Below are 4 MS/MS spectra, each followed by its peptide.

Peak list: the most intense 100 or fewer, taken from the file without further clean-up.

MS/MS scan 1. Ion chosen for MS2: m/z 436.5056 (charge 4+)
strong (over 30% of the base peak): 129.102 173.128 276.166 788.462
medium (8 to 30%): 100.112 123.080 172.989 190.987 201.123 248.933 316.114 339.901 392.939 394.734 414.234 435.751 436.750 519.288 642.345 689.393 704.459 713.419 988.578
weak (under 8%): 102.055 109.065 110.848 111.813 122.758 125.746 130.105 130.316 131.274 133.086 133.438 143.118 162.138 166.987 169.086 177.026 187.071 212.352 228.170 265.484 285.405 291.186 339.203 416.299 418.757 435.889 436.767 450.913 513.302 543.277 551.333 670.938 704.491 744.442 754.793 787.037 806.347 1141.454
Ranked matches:
1. VKVGEEISIVGIKDTR	0.99
Labelled peaks:
| m/z | ion |
|---|---|
| 276.17 | y2 |
| 519.29 | y4 |
| 689.39 | y6 |
| 788.46 | y7 |
| 394.73 | y7^2+ |
| 988.58 | y9 |
| 551.33 | y10^2+ |
| 228.17 | b2 |
| 513.30 | b5 |
| 642.35 | b6 |
| 316.11 | internal GEE |
| 414.23 | internal KVGE |
| 102.06 | immonium E |

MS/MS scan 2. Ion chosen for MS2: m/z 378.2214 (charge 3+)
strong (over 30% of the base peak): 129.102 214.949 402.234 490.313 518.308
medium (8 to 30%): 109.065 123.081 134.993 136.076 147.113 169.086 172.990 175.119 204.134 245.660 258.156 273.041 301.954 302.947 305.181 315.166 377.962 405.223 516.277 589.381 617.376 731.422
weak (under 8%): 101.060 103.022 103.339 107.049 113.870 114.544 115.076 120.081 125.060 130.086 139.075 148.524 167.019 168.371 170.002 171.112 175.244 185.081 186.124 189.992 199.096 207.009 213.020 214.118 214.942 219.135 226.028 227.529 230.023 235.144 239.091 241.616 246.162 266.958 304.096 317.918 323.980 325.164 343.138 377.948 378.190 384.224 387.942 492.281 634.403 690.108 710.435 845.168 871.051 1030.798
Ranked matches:
1. TRFIVNPTGK	0.99
Labelled peaks:
| m/z | ion |
|---|---|
| 147.11 | y1 |
| 204.13 | y2 |
| 305.18 | y3 |
| 402.23 | y4 |
| 516.28 | y5 |
| 258.16 | b2 |
| 405.22 | b3 |
| 518.31 | b4 |
| 617.38 | b5 |
| 731.42 | b6 |
| 129.10 | y1-H2O |
| 130.09 | y1-NH3 |
| 186.12 | y2-H2O |
| 384.22 | y4-H2O |
| 490.31 | a4 |
| 589.38 | a5 |
| 120.08 | immonium F |

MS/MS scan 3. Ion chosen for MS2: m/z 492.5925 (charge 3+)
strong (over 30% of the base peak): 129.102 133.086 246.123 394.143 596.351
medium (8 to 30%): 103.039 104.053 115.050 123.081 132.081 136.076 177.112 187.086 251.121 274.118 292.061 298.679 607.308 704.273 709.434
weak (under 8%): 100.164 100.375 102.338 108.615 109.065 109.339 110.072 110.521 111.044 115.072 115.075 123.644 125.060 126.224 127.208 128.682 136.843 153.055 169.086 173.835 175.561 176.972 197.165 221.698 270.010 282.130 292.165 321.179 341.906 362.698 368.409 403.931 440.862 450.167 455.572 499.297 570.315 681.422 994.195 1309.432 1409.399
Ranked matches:
1. SWDSYKLPGLGPR	0.90
Labelled peaks:
| m/z | ion |
|---|---|
| 499.30 | y5 |
| 596.35 | y6 |
| 298.68 | y6^2+ |
| 709.43 | y7 |
| 274.12 | b2 |
| 246.12 | a2 |
| 136.08 | immonium Y |

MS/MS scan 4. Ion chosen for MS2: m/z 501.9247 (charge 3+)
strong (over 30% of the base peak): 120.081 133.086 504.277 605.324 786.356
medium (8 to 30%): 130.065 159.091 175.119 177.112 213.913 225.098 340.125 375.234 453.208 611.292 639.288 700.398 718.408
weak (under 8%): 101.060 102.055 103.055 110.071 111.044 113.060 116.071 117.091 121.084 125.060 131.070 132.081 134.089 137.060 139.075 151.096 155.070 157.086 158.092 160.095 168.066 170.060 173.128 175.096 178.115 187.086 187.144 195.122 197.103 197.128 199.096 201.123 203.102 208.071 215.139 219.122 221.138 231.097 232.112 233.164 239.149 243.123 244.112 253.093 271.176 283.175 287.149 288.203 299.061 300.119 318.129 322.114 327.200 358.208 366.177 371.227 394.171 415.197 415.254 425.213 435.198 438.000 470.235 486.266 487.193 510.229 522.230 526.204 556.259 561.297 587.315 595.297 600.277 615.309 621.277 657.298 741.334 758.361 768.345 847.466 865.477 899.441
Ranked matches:
1. SHDLWFLTESIR	0.99
Labelled peaks:
| m/z | ion |
|---|---|
| 175.12 | y1 |
| 288.20 | y2 |
| 375.23 | y3 |
| 504.28 | y4 |
| 605.32 | y5 |
| 718.41 | y6 |
| 865.48 | y7 |
| 225.10 | b2 |
| 340.13 | b3 |
| 453.21 | b4 |
| 639.29 | b5 |
| 786.36 | b6 |
| 899.44 | b7 |
| 158.09 | y1-NH3 |
| 271.18 | y2-NH3 |
| 358.21 | y3-NH3 |
| 486.27 | y4-H2O |
| 587.32 | y5-H2O |
| 700.40 | y6-H2O |
| 847.47 | y7-H2O |
| 322.11 | b3-H2O |
| 435.20 | b4-H2O |
| 621.28 | b5-H2O |
| 768.35 | b6-H2O |
| 556.26 | b9-H2O^2+ |
| 197.10 | a2 |
| 425.21 | a4 |
| 611.29 | a5 |
| 758.36 | a6 |
| 173.13 | internal SI-CO |
| 187.14 | internal LT-CO |
| 197.13 | internal LT-H2O |
| 201.12 | internal SI |
| 203.10 | internal TE-CO |
| 215.14 | internal LT |
| 231.10 | internal TE |
| 253.09 | internal HD |
| 300.12 | internal TES-H2O |
| 318.13 | internal TES |
| 366.18 | internal HDL |
| 415.20 | internal DLW |
| 102.06 | immonium E |
| 110.07 | immonium H |
| 120.08 | immonium F |
| 159.09 | immonium W |
| 121.08 | immonium F isotope |
| 160.10 | immonium W isotope |

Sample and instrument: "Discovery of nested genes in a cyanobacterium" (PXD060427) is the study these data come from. Sample source (organism): Synechocystis sp. PCC 6803. The study combined ribosome profiling and deep proteomics to identify nested genes in the cyanobacterium Synechocystis sp. PCC 6803. FLAG-tagged proteins, including nested-gene products and their host-gene products, with sfGFP-FLAG as control, were expressed from a rhamnose-inducible plasmid and subjected to anti-FLAG co-immunoprecipitation in triplicate. The proteins were cleaved with trypsin. Data were collected on Q Exactive HF. These are deconvoluted peaks, so an ion of higher charge, the precursor included, can appear at its 1+ m/z.